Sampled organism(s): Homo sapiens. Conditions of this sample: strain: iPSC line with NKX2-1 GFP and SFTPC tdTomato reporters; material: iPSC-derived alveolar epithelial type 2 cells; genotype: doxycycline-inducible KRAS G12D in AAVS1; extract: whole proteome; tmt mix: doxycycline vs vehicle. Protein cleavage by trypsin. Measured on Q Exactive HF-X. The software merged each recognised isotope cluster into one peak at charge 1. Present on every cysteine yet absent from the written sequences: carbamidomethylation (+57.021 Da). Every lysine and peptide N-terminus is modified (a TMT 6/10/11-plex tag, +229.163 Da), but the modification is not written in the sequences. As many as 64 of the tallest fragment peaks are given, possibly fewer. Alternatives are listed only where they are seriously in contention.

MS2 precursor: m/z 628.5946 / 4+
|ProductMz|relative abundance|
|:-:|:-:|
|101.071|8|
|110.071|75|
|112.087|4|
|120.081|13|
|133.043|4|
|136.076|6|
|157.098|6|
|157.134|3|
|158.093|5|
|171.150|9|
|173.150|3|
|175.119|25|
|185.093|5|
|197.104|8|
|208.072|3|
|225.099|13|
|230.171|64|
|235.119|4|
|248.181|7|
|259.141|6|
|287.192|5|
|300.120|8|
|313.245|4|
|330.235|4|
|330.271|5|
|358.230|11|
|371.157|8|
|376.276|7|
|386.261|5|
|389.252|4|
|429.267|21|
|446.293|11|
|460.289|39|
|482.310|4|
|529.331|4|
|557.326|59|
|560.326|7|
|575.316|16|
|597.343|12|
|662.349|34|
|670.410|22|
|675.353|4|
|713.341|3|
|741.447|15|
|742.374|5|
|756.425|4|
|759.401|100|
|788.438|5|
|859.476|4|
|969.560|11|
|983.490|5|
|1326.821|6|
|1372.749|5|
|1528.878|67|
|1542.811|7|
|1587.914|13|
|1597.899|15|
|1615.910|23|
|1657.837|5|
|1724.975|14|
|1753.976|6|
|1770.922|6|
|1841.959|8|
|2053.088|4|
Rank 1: GAAQLALDKSDSHPSDALTR
Estimated confidence: 0.99
Modifications: only the fixed ones | Calculated mass: 2510.3495 Da | Error: -0.1 ppm | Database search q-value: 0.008 | Neutral mass: 2510.349 Da | Termini: one end was not made by the enzyme
What each peak is: y1 at 175.119, y3 at 389.252, y4 at 460.289, y5 at 575.316, y6 at 662.349, y7 at 759.401, y9 at 983.490, y12 at 1542.811, y13 at 1657.837, y14 at 1770.922, y15 at 1841.959, b1 at 287.192, b2 at 358.230, b3 at 429.267, b4 at 557.326, b5 at 670.410, b6 at 741.447, b8 at 969.560, b9 at 1326.821, b11 at 1528.878, b12 at 1615.910, y1-NH3 at 158.093, y2-NH3 at 259.141, y7-NH3 at 742.374, b11-NH3^2+ at 756.425, b12-H2O at 1597.899, a2 at 330.235, a4 at 529.331, a12 at 1587.914, int. PS-CO at 157.098, int. PS at 185.093, int. SH-CO at 197.104, int. SH at 225.099, int. HP at 235.119, int. PSD at 300.120, int. PSDA at 371.157, int. DKS at 560.326, int. DKSD at 675.353, Q immonium at 101.071, H immonium at 110.071, R-NH3 immonium at 112.087, intact tag at 230.171